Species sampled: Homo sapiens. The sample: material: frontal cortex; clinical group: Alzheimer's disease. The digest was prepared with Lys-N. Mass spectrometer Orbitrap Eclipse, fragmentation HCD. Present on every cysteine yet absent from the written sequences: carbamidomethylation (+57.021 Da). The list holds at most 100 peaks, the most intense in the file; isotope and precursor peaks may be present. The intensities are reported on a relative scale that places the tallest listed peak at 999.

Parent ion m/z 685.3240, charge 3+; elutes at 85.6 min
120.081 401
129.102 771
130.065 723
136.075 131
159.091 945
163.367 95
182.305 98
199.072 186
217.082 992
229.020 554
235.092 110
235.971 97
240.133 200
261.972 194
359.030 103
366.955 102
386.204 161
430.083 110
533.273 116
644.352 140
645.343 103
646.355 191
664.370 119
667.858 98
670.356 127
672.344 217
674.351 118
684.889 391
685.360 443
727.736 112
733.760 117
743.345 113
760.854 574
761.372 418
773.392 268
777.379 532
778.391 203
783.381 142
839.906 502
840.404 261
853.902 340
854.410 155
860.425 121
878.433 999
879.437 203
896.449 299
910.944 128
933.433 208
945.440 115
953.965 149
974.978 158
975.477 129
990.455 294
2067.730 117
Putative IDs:
  KEQFLDGDGWTSRWIES, 99%
Chemical formula: C92H132N24O30
Mass error: -1.9 ppm
Bond coverage: 12 of 16
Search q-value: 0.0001
Protein match: Calreticulin (CALR, P27797)
Location: 24-40
Measured neutral mass: 2052.950 Da
Peak labels: y2 at 235.092; y6 at 777.379; y7 at 878.433; b3 at 386.204; b4 at 533.273; b5 at 646.355; b6 at 761.372; b8 at 933.433; b9 at 990.455; b13++ at 760.854; b14++ at 853.902; b16++ at 974.978; y2-H2O at 217.082; y5-H2O at 672.344; y7-H2O at 860.425; b2-H2O at 240.133; imm. F at 120.081; imm. W at 159.091; b14++ isotope at 854.410; y7 isotope at 879.437; b16++ isotope at 975.477